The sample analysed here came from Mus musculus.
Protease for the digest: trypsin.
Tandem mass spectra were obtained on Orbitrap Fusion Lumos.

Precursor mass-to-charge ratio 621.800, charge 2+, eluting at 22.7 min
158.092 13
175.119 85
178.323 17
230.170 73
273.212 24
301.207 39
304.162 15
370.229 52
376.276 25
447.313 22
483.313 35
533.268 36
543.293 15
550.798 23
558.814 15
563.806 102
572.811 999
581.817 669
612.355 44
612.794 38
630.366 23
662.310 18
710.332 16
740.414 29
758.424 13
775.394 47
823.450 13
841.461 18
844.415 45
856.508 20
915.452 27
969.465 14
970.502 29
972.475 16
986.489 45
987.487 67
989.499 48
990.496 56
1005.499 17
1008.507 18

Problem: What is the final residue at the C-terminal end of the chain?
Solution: Arginine, R.

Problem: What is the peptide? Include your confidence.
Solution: [TMT6plex]-AS[Phospho]LEQTER - almost certain, 99%

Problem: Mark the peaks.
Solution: 572.811 is parent-H3PO4++, 175.119 is y1+, 230.170 is intact tag, 370.229 is b2-H3PO4+, 775.394 is y6+, 844.415 is y7-H3PO4+, 612.355 is b4-H3PO4+, 301.207 is b1+, 612.794 is parent-H2O++, 533.268 is y4+, 483.313 is b3-H3PO4+, 740.414 is b5-H3PO4+, 970.502 is b7-H3PO4+, 273.212 is a1+, 662.310 is y5+, 841.461 is b6-H3PO4+, 710.332 is b4+, 304.162 is y2+, 158.092 is y1-NH3+

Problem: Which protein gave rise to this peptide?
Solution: Myosin-4 (Myh4, Q5SX39), residues 1694 to 1701.

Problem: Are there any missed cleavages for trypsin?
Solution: It has none.

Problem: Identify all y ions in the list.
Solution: y1, y2, y4, y5 and y6.

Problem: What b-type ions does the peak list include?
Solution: b1 and b4.